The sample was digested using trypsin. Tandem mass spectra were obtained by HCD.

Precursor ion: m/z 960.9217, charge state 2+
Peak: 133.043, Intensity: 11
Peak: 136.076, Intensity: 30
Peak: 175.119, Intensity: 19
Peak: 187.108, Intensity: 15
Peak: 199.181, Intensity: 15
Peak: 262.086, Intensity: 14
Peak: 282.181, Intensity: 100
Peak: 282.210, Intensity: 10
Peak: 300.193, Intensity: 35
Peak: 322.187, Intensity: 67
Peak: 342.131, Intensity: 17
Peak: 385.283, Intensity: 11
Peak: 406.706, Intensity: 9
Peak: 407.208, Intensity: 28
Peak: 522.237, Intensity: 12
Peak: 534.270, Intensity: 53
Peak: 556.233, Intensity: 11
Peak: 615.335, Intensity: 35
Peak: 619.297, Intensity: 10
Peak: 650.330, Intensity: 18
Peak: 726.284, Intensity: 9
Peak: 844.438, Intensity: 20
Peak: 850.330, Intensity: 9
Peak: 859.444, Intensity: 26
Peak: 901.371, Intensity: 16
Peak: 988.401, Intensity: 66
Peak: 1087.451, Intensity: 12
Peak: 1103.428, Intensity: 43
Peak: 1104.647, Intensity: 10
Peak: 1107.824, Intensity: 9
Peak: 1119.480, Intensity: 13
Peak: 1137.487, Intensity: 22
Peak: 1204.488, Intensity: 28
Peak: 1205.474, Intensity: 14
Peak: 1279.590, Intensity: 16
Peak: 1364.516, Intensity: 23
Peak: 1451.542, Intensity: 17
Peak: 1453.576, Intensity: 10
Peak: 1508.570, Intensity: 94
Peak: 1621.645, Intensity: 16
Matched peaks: 175.119 = y1, 407.208 = y3, 522.237 = y4, 901.371 = y7, 988.401 = y8, 1103.428 = y9, 1204.488 = y10, 1364.516 = y11, 1451.542 = y12, 726.284 = y12++, 1508.570 = y13, 1621.645 = y14, 187.108 = b2, 300.193 = b3, 282.181 = b3-H2O, 262.086 = internal C[Carbamidomethyl]T, 133.043 = C(cam) immonium, 136.076 = Y immonium
Sequence: VSLIGSC[Carbamidomethyl]TN[Deamidated]SSYEDMTR
Probability: 99%
Mods: carbamidomethylation on C7 and deamidation on N9; Formula: C77H125N21O32S2; Calculated monoisotopic mass: 1919.8241 Da; Precursor mass error: +2.5 ppm